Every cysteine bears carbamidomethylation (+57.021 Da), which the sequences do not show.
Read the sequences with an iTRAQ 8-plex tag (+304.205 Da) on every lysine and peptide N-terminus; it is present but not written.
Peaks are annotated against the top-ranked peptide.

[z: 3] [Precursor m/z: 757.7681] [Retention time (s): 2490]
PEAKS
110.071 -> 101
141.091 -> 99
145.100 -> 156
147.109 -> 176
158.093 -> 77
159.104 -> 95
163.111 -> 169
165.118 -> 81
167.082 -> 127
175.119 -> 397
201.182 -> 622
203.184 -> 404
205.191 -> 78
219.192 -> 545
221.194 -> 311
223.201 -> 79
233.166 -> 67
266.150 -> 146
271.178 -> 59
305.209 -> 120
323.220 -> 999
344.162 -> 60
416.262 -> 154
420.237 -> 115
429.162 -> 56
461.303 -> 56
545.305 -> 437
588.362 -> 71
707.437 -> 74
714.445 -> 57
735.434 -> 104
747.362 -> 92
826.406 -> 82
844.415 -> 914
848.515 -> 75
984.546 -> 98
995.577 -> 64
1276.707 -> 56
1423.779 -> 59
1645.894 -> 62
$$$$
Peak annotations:
y1 +R 175.12
y3 +QL 416.26
y4 +E 545.31
y6 +SD 747.36
y7 +P 844.42
y8 +K 1276.71
y9 +F 1423.78
b3 +PSV 588.36
b4 +F 735.43
b5 +L 848.52
b6 +F 995.58
b7++ +K 714.45
y1-NH3 158.09
y2-NH3 271.18
y7-H2O 826.41
a2 461.30
a4 707.44
internal-PSDE 429.16
First choice: PSVFLFKPSDEQLR
Reliability: near certain, 99%
PTMs: only the fixed ones; Elemental formula: C91[13C]14H167N25[15N]2O28; Theoretical neutral mass: 2270.2884 Da; Error: -2.6 ppm; Cleavages seen: 9 of 13; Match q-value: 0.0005; Observed mass: 2270.282 Da; Order taken from the database: P1-V3, S9-D10, Q12-L13

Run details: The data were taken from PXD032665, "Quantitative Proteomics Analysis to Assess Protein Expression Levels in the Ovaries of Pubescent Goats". Sample: Capra hircus. Experimental condition: strain: Anhui white goat; material: ovary; itraq mix: prepubertal and pubertal ovaries. The enzyme used for digestion was trypsin. MS instrument: Q Exactive HF.